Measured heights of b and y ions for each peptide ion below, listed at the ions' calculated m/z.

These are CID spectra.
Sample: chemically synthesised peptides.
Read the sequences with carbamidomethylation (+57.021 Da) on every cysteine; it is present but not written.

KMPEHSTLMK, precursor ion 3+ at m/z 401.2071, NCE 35
- mz 147.113; intensity 9; annotation y1
- mz 179.101; intensity 1; annotation b3 2+
- mz 196.122; intensity 1; annotation y3 2+
- mz 246.646; intensity 1; annotation y4 2+
- mz 260.143; intensity 4; annotation b2
- mz 278.153; intensity 3; annotation y2
- mz 290.162; intensity 5; annotation y5 2+
- mz 312.152; intensity 14; annotation b5 2+
- mz 355.668; intensity 6; annotation b6 2+
- mz 357.195; intensity 1; annotation b3
- mz 358.692; intensity 18; annotation y6 2+
- mz 391.237; intensity 1; annotation y3
- mz 406.192; intensity 1; annotation b7 2+
- mz 423.213; intensity 3; annotation y7 2+
- mz 462.734; intensity 26; annotation b8 2+
- mz 471.739; intensity 100; annotation y8 2+
- mz 486.238; intensity 5; annotation b4
- mz 492.285; intensity 9; annotation y4
- mz 528.254; intensity 20; annotation b9 2+
- mz 537.260; intensity 69; annotation y9 2+
- mz 579.317; intensity 23; annotation y5
- mz 623.297; intensity 1; annotation b5
- mz 710.329; intensity 1; annotation b6
- mz 716.376; intensity 4; annotation y6
- mz 811.377; intensity 1; annotation b7
- mz 845.419; intensity 1; annotation y7
- mz 924.461; intensity 1; annotation b8
- mz 942.471; intensity 1; annotation y8

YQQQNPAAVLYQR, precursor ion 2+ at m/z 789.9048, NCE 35
- mz 292.129; intensity 10; annotation b2
- mz 303.178; intensity 7; annotation y2
- mz 375.219; intensity 1; annotation y6 2+
- mz 420.188; intensity 6; annotation b3
- mz 459.264; intensity 1; annotation y8 2+
- mz 466.241; intensity 47; annotation y3
- mz 516.285; intensity 1; annotation y9 2+
- mz 548.246; intensity 9; annotation b4
- mz 579.325; intensity 96; annotation y4
- mz 580.315; intensity 21; annotation y10 2+
- mz 644.344; intensity 27; annotation y11 2+
- mz 662.289; intensity 32; annotation b5
- mz 678.393; intensity 37; annotation y5
- mz 708.373; intensity 3; annotation y12 2+
- mz 749.430; intensity 22; annotation y6
- mz 759.342; intensity 2; annotation b6
- mz 820.468; intensity 6; annotation y7
- mz 830.379; intensity 6; annotation b7
- mz 901.416; intensity 16; annotation b8
- mz 917.520; intensity 100; annotation y8
- mz 1000.485; intensity 47; annotation b9
- mz 1031.563; intensity 41; annotation y9
- mz 1113.569; intensity 28; annotation b10
- mz 1159.622; intensity 22; annotation y10
- mz 1276.632; intensity 10; annotation b11
- mz 1287.680; intensity 24; annotation y11
- mz 1404.691; intensity 7; annotation b12
- mz 1415.739; intensity 1; annotation y12

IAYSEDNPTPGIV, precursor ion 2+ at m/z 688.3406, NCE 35
- mz 231.170; intensity 2; annotation y2
- mz 288.192; intensity 1; annotation y3
- mz 348.192; intensity 13; annotation b3
- mz 385.245; intensity 72; annotation y4
- mz 435.224; intensity 3; annotation b4
- mz 486.292; intensity 7; annotation y5
- mz 564.266; intensity 9; annotation b5
- mz 583.345; intensity 34; annotation y6
- mz 679.293; intensity 38; annotation b6
- mz 697.388; intensity 8; annotation y7
- mz 793.336; intensity 24; annotation b7
- mz 812.415; intensity 9; annotation y8
- mz 890.389; intensity 4; annotation b8
- mz 941.457; intensity 3; annotation y9
- mz 991.437; intensity 100; annotation b9
- mz 1028.490; intensity 23; annotation y10
- mz 1088.490; intensity 1; annotation b10
- mz 1145.511; intensity 18; annotation b11
- mz 1191.553; intensity 1; annotation y11
- mz 1258.595; intensity 10; annotation b12

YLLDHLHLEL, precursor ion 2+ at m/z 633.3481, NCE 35
- mz 261.145; intensity 4; annotation y2
- mz 277.155; intensity 9; annotation b2
- mz 374.229; intensity 18; annotation y3
- mz 378.208; intensity 1; annotation b6 2+
- mz 381.219; intensity 1; annotation y6 2+
- mz 390.239; intensity 2; annotation b3
- mz 438.732; intensity 1; annotation y7 2+
- mz 446.737; intensity 7; annotation b7 2+
- mz 495.274; intensity 9; annotation y8 2+
- mz 503.279; intensity 15; annotation b8 2+
- mz 505.266; intensity 3; annotation b4
- mz 511.287; intensity 8; annotation y4
- mz 551.816; intensity 4; annotation y9 2+
- mz 567.801; intensity 100; annotation b9 2+
- mz 624.372; intensity 25; annotation y5
- mz 642.325; intensity 2; annotation b5
- mz 755.409; intensity 4; annotation b6
- mz 761.430; intensity 5; annotation y6
- mz 876.457; intensity 9; annotation y7
- mz 892.468; intensity 15; annotation b7
- mz 989.541; intensity 14; annotation y8
- mz 1005.552; intensity 13; annotation b8
- mz 1102.625; intensity 1; annotation y9
- mz 1134.594; intensity 1; annotation b9

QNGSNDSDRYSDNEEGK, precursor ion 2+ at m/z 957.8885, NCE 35
- mz 300.130; intensity 1; annotation b3
- mz 333.177; intensity 3; annotation y3
- mz 387.162; intensity 1; annotation b4
- mz 462.219; intensity 2; annotation y4
- mz 471.196; intensity 1; annotation y8 2+
- mz 501.205; intensity 1; annotation b5
- mz 576.262; intensity 47; annotation y5
- mz 612.747; intensity 1; annotation b11 2+
- mz 616.232; intensity 3; annotation b6
- mz 650.276; intensity 16; annotation y11 2+
- mz 691.289; intensity 4; annotation y6
- mz 703.264; intensity 1; annotation b7
- mz 707.789; intensity 1; annotation y12 2+
- mz 778.321; intensity 4; annotation y7
- mz 791.804; intensity 1; annotation b14 2+
- mz 808.327; intensity 2; annotation y14 2+
- mz 818.291; intensity 4; annotation b8
- mz 836.838; intensity 14; annotation y15 2+
- mz 856.325; intensity 2; annotation b15 2+
- mz 884.836; intensity 7; annotation b16 2+
- mz 893.859; intensity 3; annotation y16 2+
- mz 941.385; intensity 100; annotation y8
- mz 974.392; intensity 1; annotation b9
- mz 1097.486; intensity 28; annotation y9
- mz 1137.456; intensity 2; annotation b10
- mz 1212.513; intensity 1; annotation y10
- mz 1224.488; intensity 1; annotation b11
- mz 1299.545; intensity 17; annotation y11
- mz 1339.515; intensity 17; annotation b12
- mz 1414.572; intensity 1; annotation y12
- mz 1453.557; intensity 1; annotation b13
- mz 1528.615; intensity 1; annotation y13
- mz 1582.600; intensity 4; annotation b14
- mz 1615.647; intensity 1; annotation y14
- mz 1672.668; intensity 1; annotation y15
- mz 1711.643; intensity 3; annotation b15
- mz 1768.664; intensity 1; annotation b16

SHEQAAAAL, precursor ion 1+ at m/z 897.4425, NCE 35
- mz 274.176; intensity 1; annotation y3
- mz 345.213; intensity 1; annotation y4
- mz 354.141; intensity 1; annotation b3
- mz 416.250; intensity 1; annotation y5
- mz 482.199; intensity 3; annotation b4
- mz 544.309; intensity 4; annotation y6
- mz 553.237; intensity 13; annotation b5
- mz 624.274; intensity 29; annotation b6
- mz 673.352; intensity 2; annotation y7
- mz 695.311; intensity 68; annotation b7
- mz 766.348; intensity 100; annotation b8
- mz 810.410; intensity 1; annotation y8

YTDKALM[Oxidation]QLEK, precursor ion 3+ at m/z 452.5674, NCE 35
- mz 138.581; intensity 1; annotation y2 2+
- mz 147.113; intensity 6; annotation y1
- mz 195.123; intensity 1; annotation y3 2+
- mz 259.153; intensity 2; annotation y4 2+
- mz 265.118; intensity 15; annotation b2
- mz 276.155; intensity 16; annotation y2
- mz 290.142; intensity 1; annotation b5 2+
- mz 332.670; intensity 8; annotation y5 2+
- mz 346.684; intensity 1; annotation b6 2+
- mz 389.212; intensity 7; annotation y6 2+
- mz 389.239; intensity 7; annotation y3
- mz 420.202; intensity 7; annotation b7 2+
- mz 484.231; intensity 3; annotation b8 2+
- mz 508.240; intensity 2; annotation b4
- mz 517.298; intensity 10; annotation y4
- mz 540.773; intensity 7; annotation b9 2+
- mz 546.292; intensity 100; annotation y9 2+
- mz 579.277; intensity 3; annotation b5
- mz 596.816; intensity 75; annotation y10 2+
- mz 605.295; intensity 4; annotation b10 2+
- mz 664.333; intensity 7; annotation y5
- mz 692.361; intensity 3; annotation b6
- mz 777.417; intensity 1; annotation y6
- mz 839.397; intensity 1; annotation b7
- mz 848.455; intensity 3; annotation y7
- mz 967.455; intensity 1; annotation b8
- mz 976.550; intensity 1; annotation y8
- mz 1080.539; intensity 1; annotation b9

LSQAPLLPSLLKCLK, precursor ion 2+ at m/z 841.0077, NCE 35
- mz 260.197; intensity 1; annotation y2
- mz 329.182; intensity 4; annotation b3
- mz 400.219; intensity 12; annotation b4
- mz 420.228; intensity 6; annotation y3
- mz 431.265; intensity 1; annotation y7 2+
- mz 497.272; intensity 1; annotation b5
- mz 536.333; intensity 3; annotation y9 2+
- mz 548.323; intensity 5; annotation y4
- mz 610.356; intensity 6; annotation b6
- mz 631.398; intensity 1; annotation b12 2+
- mz 641.402; intensity 42; annotation y11 2+
- mz 661.407; intensity 5; annotation y5
- mz 676.920; intensity 20; annotation y12 2+
- mz 711.413; intensity 2; annotation b13 2+
- mz 723.440; intensity 21; annotation b7
- mz 740.950; intensity 8; annotation y13 2+
- mz 767.955; intensity 1; annotation b14 2+
- mz 774.491; intensity 3; annotation y6
- mz 784.466; intensity 13; annotation y14 2+
- mz 820.493; intensity 1; annotation b8
- mz 861.523; intensity 2; annotation y7
- mz 907.525; intensity 1; annotation b9
- mz 958.575; intensity 100; annotation y8
- mz 1020.609; intensity 2; annotation b10
- mz 1071.659; intensity 14; annotation y9
- mz 1133.693; intensity 2; annotation b11
- mz 1184.744; intensity 5; annotation y10
- mz 1261.788; intensity 2; annotation b12
- mz 1281.796; intensity 88; annotation y11
- mz 1352.833; intensity 9; annotation y12
- mz 1421.818; intensity 1; annotation b13
- mz 1480.892; intensity 1; annotation y13
- mz 1534.903; intensity 3; annotation b14

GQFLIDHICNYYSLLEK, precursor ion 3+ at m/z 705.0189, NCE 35
- mz 276.155; intensity 1; annotation y2
- mz 295.181; intensity 1; annotation y5 2+
- mz 333.156; intensity 5; annotation b3
- mz 376.713; intensity 1; annotation y6 2+
- mz 389.239; intensity 1; annotation y3
- mz 406.208; intensity 1; annotation b7 2+
- mz 446.240; intensity 3; annotation b4
- mz 458.245; intensity 1; annotation y7 2+
- mz 462.751; intensity 1; annotation b8 2+
- mz 502.324; intensity 1; annotation y4
- mz 515.266; intensity 1; annotation y8 2+
- mz 542.766; intensity 2; annotation b9 2+
- mz 559.324; intensity 2; annotation b5
- mz 589.356; intensity 6; annotation y5
- mz 595.282; intensity 5; annotation y9 2+
- mz 599.787; intensity 3; annotation b10 2+
- mz 651.824; intensity 1; annotation y10 2+
- mz 674.351; intensity 1; annotation b6
- mz 681.319; intensity 11; annotation b11 2+
- mz 720.353; intensity 3; annotation y11 2+
- mz 752.419; intensity 15; annotation y6
- mz 762.851; intensity 3; annotation b12 2+
- mz 777.867; intensity 14; annotation y12 2+
- mz 806.367; intensity 1; annotation b13 2+
- mz 811.410; intensity 1; annotation b7
- mz 862.909; intensity 1; annotation b14 2+
- mz 890.951; intensity 37; annotation y14 2+
- mz 915.482; intensity 3; annotation y7
- mz 919.451; intensity 1; annotation b15 2+
- mz 924.494; intensity 2; annotation b8
- mz 964.485; intensity 100; annotation y15 2+
- mz 983.972; intensity 1; annotation b16 2+
- mz 1028.514; intensity 1; annotation y16 2+
- mz 1029.525; intensity 5; annotation y8
- mz 1084.524; intensity 1; annotation b9
- mz 1189.556; intensity 1; annotation y9
- mz 1198.567; intensity 1; annotation b10
- mz 1302.640; intensity 1; annotation y10
- mz 1361.631; intensity 1; annotation b11
- mz 1439.699; intensity 1; annotation y11
- mz 1524.694; intensity 1; annotation b12
- mz 1667.810; intensity 1; annotation y13

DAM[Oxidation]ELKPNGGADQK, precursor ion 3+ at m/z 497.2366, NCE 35
- mz 138.089; intensity 1; annotation y2 2+
- mz 147.113; intensity 1; annotation y1
- mz 187.071; intensity 4; annotation b2
- mz 195.603; intensity 1; annotation y3 2+
- mz 231.121; intensity 1; annotation y4 2+
- mz 275.171; intensity 14; annotation y2
- mz 288.143; intensity 1; annotation y6 2+
- mz 334.107; intensity 14; annotation b3
- mz 345.164; intensity 5; annotation y7 2+
- mz 352.668; intensity 2; annotation b6 2+
- mz 390.198; intensity 2; annotation y3
- mz 393.691; intensity 24; annotation y8 2+
- mz 401.194; intensity 6; annotation b7 2+
- mz 457.738; intensity 39; annotation y9 2+
- mz 458.216; intensity 39; annotation b8 2+
- mz 461.235; intensity 3; annotation y4
- mz 463.149; intensity 12; annotation b4
- mz 486.726; intensity 7; annotation b9 2+
- mz 514.280; intensity 33; annotation y10 2+
- mz 515.237; intensity 12; annotation b10 2+
- mz 518.257; intensity 2; annotation y5
- mz 550.756; intensity 1; annotation b11 2+
- mz 575.278; intensity 5; annotation y6
- mz 576.233; intensity 20; annotation b5
- mz 578.801; intensity 100; annotation y11 2+
- mz 608.269; intensity 13; annotation b12 2+
- mz 652.319; intensity 51; annotation y12 2+
- mz 672.298; intensity 9; annotation b13 2+
- mz 687.838; intensity 1; annotation y13 2+
- mz 689.321; intensity 6; annotation y7
- mz 704.328; intensity 2; annotation b6
- mz 786.374; intensity 6; annotation y8
- mz 801.381; intensity 2; annotation b7
- mz 914.469; intensity 1; annotation y9
- mz 915.424; intensity 1; annotation b8
- mz 972.445; intensity 1; annotation b9
- mz 1027.553; intensity 1; annotation y10
- mz 1029.467; intensity 1; annotation b10